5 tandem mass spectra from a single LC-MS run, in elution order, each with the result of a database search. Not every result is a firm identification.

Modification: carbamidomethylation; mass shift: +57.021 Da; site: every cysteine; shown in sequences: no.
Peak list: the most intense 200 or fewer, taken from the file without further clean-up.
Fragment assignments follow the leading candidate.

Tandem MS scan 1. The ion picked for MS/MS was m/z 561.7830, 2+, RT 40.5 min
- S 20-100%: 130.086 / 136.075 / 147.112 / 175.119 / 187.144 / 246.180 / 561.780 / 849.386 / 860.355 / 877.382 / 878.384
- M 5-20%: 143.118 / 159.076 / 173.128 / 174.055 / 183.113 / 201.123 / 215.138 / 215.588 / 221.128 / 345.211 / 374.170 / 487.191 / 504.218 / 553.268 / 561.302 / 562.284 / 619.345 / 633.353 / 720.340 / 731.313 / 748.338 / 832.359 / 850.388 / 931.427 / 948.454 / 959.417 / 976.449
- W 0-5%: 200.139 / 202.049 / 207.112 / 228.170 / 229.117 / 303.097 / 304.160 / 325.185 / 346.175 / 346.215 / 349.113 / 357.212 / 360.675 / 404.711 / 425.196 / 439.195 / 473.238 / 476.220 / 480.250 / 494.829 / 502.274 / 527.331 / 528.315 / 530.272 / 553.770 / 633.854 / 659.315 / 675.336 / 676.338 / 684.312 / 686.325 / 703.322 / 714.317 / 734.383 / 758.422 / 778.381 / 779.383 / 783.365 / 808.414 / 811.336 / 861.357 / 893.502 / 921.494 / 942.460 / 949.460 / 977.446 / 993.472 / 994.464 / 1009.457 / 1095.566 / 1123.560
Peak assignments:
147.112,y1
246.180,y2
619.345,y5
504.218,b3
748.338,b5
877.382,b6
439.195,b6^2
976.449,b7
130.086,y1-NH3
228.170,y2-H2O
357.212,y3-H2O
758.422,y6-NH3
487.191,b3-NH3
731.313,b5-NH3
860.355,b6-NH3
959.417,b7-NH3
476.220,a3
720.340,a5
849.386,a6
948.454,a7
553.268,precursor-NH3^2
561.780,precursor^2
201.123,internal EV-CO
229.117,internal EV
374.170,internal PFE
473.238,internal PFEV
530.272,internal ERPF
553.770,precursor-NH3^2 isotope
562.284,precursor^2 isotope
850.388,a6 isotope
861.357,b6-NH3 isotope
878.384,b6 isotope
949.460,a7 isotope
977.446,b7 isotope
What it could be: {"W[+31.9898]ERPFEVK": "strong"}
Calculated monoisotopic mass: 1121.5506 Da | Explained intensity: 66% | Cleavages seen: 4 of 7 | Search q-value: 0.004 | Measured neutral mass: 1121.551 Da | Order not shown by the fragments: W1-R3, P4-F5

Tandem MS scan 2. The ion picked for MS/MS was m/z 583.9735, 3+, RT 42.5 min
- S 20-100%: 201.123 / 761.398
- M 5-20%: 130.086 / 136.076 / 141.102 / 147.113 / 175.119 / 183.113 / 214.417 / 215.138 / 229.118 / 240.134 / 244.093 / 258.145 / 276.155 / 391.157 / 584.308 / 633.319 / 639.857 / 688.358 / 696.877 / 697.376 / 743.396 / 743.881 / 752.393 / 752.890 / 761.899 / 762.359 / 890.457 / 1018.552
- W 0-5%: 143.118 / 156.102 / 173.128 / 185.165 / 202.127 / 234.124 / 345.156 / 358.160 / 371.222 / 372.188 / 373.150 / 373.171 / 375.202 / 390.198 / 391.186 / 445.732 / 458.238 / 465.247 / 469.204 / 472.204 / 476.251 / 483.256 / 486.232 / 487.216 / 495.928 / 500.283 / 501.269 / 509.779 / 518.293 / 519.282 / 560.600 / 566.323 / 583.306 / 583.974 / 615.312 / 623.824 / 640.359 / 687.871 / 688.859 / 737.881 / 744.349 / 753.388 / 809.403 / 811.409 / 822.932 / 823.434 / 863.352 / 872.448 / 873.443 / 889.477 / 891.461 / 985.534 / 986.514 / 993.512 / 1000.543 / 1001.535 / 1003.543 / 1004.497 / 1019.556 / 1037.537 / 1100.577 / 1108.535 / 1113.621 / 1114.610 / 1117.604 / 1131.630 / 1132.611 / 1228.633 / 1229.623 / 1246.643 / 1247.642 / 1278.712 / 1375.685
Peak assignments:
175.119,y1
633.319,y5
762.359,y6
752.393,y12^2
889.477,b7
1117.604,b9
1246.643,b10
623.824,b10^2
1375.685,b11
744.349,y6-H2O
373.171,y6-NH3^2
743.881,y12-NH3^2
615.312,b5-NH3
743.396,b6-NH3
872.448,b7-NH3
1100.577,b9-NH3
1228.633,b10-H2O
1229.623,b10-NH3
583.974,precursor^3
752.890,y12^2 isotope
753.388,y12^2 2nd isotope
1247.642,b10 isotope
What it could be: {"FVKEQKQ[+0.9840]VQ[+0.9840]EEISR": "very weak", "FVKEQ[+0.9840]KQVQ[+0.9840]EEISR": "very weak"}
Too few site-determining ions to place the modification firmly.
Measured neutral mass: 1748.899 Da

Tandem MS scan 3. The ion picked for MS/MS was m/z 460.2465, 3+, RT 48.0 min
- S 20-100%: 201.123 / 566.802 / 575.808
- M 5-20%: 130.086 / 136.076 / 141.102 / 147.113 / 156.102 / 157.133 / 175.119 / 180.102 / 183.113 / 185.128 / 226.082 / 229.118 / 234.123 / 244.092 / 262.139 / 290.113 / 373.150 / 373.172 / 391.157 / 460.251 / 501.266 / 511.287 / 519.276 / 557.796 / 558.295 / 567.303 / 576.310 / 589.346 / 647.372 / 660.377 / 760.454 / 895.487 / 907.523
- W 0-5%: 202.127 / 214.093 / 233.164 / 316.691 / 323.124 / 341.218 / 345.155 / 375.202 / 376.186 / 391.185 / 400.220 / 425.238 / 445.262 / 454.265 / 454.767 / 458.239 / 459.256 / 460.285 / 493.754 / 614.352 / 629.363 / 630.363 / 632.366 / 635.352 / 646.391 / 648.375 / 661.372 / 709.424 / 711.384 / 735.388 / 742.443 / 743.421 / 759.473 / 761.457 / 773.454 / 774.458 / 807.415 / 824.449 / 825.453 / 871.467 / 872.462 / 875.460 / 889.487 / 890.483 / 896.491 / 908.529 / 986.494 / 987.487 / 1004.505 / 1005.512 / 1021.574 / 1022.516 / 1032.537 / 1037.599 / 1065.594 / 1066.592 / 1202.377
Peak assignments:
147.113,y1
262.139,y2
391.185,y3
519.276,y4
647.372,y5
760.454,y6
907.523,y7
454.265,y7^2
1021.574,y8
511.287,y8^2
575.808,y9^2
229.118,b2
130.086,y1-NH3
373.172,y3-H2O
501.266,y4-H2O
629.363,y5-H2O
742.443,y6-H2O
445.262,y7-H2O^2
566.802,y9-H2O^2
201.123,a2
244.092,internal Q[+0.9840]N
375.202,internal NFL
391.157,internal Q[+0.9840]NF
202.127,a2 isotope
454.767,y7^2 isotope
567.303,y9-H2O^2 isotope
576.310,y9^2 isotope
630.363,y5-H2O isotope
648.375,y5 isotope
761.457,y6 isotope
908.529,y7 isotope
What it could be: {"DLQ[+0.9840]NFLKKEN[+0.9840]K": "very strong"}
Calculated monoisotopic mass: 1377.7140 Da | Explained intensity: 59% | Cleavages seen: 9 of 10 | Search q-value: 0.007 | Measured neutral mass: 1377.718 Da | Order not shown by the fragments: D1-L2

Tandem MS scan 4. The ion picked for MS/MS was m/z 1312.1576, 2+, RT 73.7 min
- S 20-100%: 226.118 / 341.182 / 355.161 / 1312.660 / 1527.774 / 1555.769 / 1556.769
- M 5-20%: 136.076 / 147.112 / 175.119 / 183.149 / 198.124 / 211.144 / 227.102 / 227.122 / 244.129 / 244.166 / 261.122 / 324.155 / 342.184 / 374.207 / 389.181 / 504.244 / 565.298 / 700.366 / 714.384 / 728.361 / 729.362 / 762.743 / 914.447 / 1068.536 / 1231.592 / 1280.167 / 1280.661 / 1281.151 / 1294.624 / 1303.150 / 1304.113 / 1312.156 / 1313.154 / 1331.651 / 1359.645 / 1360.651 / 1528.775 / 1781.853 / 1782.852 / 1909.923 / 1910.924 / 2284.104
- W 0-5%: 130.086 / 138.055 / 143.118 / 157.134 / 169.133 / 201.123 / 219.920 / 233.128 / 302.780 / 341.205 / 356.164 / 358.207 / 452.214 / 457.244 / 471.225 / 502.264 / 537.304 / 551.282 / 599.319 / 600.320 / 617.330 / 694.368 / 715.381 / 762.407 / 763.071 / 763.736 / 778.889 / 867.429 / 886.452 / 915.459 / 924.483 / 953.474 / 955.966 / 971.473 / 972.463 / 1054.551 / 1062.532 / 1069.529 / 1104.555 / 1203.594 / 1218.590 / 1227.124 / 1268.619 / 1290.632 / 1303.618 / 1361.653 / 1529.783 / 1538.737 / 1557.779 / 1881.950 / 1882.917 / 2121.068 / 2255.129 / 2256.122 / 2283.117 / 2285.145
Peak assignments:
244.129,y2
341.182,y3
504.244,y4
617.330,y5
714.384,y6
694.368,b6
914.447,b8
971.473,b9
1068.536,b10
1231.592,b11
1359.645,b12
1555.769,b14
1781.853,b16
1909.923,b17
2283.117,b20
226.118,y2-H2O
227.102,y2-NH3
324.155,y3-NH3
1218.590,y21-NH3^2
953.474,b9-H2O
1538.737,b14-NH3
143.118,a2
886.452,a8
1203.594,a11
1331.651,a12
1527.774,a14
2255.129,a20
1303.150,precursor-H2O^2
1312.156,precursor^2
355.161,internal PEQ
374.207,internal PLY
389.181,internal PYQ
452.214,internal PEQP
502.264,internal QPLY
551.282,internal PVPEQ
565.298,internal PEQPL
599.319,internal PLYPQ
728.361,internal PEQPLY
136.076,Imm-Y
227.122,y2-H2O isotope
342.184,y3 isotope
356.164,internal PEQ isotope
600.320,internal PLYPQ isotope
715.381,y6 isotope
729.362,internal PEQPLY isotope
1360.651,b12 isotope
1361.653,b12 2nd isotope
1528.775,a14 isotope
1529.783,a14 2nd isotope
1556.769,b14 isotope
1557.779,b14 2nd isotope
1782.852,b16 isotope
1910.924,b17 isotope
2256.122,a20 isotope
What it could be: {"IGRFGYGYGPYQPVPEQPLYPQP": "very strong"}
Calculated monoisotopic mass: 2622.2907 Da | Explained intensity: 68% | Cleavages seen: 13 of 22 | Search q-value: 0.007 | Measured neutral mass: 2622.301 Da | Order not shown by the fragments: I1-Y6, G7-Y8, P13-V14, P15-E16, Q22-P23

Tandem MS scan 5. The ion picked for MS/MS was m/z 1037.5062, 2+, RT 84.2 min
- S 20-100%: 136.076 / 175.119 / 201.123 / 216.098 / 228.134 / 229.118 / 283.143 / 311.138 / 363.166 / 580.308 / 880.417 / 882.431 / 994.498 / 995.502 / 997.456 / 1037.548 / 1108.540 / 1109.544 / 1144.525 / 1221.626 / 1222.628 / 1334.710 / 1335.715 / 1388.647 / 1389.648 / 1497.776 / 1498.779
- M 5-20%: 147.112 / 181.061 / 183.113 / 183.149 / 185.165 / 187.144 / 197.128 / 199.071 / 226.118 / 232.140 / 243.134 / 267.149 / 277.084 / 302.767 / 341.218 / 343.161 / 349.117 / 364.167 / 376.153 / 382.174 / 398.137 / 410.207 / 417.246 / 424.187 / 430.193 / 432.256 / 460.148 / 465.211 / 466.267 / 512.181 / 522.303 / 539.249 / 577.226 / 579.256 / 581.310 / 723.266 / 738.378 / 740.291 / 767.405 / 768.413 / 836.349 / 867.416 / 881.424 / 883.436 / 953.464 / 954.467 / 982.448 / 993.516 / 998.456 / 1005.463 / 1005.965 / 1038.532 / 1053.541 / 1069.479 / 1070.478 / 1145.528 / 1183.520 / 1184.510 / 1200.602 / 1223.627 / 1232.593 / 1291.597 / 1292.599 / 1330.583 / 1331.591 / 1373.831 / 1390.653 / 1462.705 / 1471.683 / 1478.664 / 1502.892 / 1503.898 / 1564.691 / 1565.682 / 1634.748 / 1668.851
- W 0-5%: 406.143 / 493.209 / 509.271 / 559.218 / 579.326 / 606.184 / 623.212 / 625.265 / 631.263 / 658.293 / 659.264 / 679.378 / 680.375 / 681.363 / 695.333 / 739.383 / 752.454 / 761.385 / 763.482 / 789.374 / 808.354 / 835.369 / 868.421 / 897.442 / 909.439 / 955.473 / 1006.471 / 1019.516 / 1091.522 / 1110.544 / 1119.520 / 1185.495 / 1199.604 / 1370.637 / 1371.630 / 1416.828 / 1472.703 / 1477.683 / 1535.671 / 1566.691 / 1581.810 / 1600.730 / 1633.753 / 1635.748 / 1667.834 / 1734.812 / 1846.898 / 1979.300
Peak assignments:
175.119,y1
417.246,y3
580.308,y4
679.378,y5
897.442,y6
994.498,y7
1108.540,y8
1221.626,y9
1334.710,y10
1497.776,y11
229.118,b2
343.161,b3
430.193,b4
577.226,b5
740.291,b6
880.417,y6-NH3
1091.522,y8-NH3
1667.834,y13-CH4SO
559.218,b5-H2O
723.266,b6-NH3
789.374,b7-CH4SO
835.369,b7-H2O
836.349,b7-NH3
201.123,a2
341.218,internal IIN
349.117,internal NSM[+15.9949]
398.137,internal SM[+15.9949]Y
424.187,internal M[+15.9949]YI
512.181,internal NSM[+15.9949]Y
136.076,Imm-Y
581.310,y4 isotope
680.375,y5 isotope
881.424,y6-NH3 isotope
995.502,y7 isotope
1109.544,y8 isotope
1110.544,y8 2nd isotope
1222.628,y9 isotope
1223.627,y9 2nd isotope
1335.715,y10 isotope
1498.779,y11 isotope
What it could be: {"VENSM[+15.9949]YIINPW[+31.9898]VYLER": "strong"}
Calculated monoisotopic mass: 2072.9877 Da | Explained intensity: 43% | Cleavages seen: 13 of 15 | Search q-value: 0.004 | Measured neutral mass: 2072.998 Da | Order not shown by the fragments: V1-E2, L14-E15

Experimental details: Sample organism: Homo sapiens. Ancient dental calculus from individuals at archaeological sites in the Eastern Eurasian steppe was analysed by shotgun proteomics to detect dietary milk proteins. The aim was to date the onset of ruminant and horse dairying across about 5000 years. Protease used: trypsin. What were the spectra measured on? Q Exactive.